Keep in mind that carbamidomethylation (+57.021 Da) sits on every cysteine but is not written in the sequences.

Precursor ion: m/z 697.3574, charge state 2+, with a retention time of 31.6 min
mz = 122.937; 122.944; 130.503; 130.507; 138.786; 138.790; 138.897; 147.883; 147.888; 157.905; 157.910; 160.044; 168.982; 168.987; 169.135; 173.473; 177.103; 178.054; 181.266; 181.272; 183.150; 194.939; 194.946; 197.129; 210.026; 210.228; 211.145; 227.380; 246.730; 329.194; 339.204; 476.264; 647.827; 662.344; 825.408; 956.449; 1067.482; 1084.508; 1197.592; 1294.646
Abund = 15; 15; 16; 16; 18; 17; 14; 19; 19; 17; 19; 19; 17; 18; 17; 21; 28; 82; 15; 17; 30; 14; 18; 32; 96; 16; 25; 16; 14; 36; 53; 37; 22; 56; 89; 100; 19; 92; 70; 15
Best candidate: VPLQMYWFPGR (99%)
Mods: none
Bonds covered: 8 of 10
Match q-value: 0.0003
Organism: Kuenenia stuttgartiensis
Observed mass: 1392.700 Da
Termini: one end was not made by the enzyme
Assignments:
y7	956.45
y8	1084.51
y6	825.41
y9	1197.59
y5	662.34
internal PLQ	339.20
y4	476.26
y3	329.19
b2	197.13
internal PL-CO	183.15
internal PL	211.15
y10++	647.83
y8-NH3	1067.48
a2	169.14
y10	1294.65

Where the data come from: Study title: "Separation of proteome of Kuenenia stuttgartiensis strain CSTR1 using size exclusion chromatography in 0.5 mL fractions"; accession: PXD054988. The sample under study is from Candidatus Kuenenia stuttgartensis. Sample details: run type: fraction series; strain: CSTR1; material: cell extract; extract: size exclusion fraction F4 (0.5 mL); fraction: F4. Digestion: trypsin. Instrument: Orbitrap Fusion; fragmentation: HCD.